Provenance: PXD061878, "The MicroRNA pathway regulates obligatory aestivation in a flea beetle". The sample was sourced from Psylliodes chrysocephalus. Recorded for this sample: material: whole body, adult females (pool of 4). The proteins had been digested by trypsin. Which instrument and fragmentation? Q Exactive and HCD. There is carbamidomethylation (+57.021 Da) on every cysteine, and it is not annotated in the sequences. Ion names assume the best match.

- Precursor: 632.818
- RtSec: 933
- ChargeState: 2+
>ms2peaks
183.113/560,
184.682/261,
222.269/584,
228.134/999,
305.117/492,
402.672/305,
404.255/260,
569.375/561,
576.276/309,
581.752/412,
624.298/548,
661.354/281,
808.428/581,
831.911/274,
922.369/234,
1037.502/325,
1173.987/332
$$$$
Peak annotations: b2 (228.134); y3 (404.255); y9^2+ (576.276); precursor-17^2+ (624.298); y5 (661.354); y6 (808.428); y8 (1037.502)
Peptide: LNNDFEQTRK - 99%
Mods: none; Theoretical neutral mass: 1263.6208 Da; Bonds covered: 5 of 9; Protein: Uncharacterized protein (PSYICH_LOCUS3281, A0A9P0CEZ3); Protein's organism: Psylliodes chrysocephalus; Order not fixed by the main ion series: N3-D4, E6-Q7, T8-K10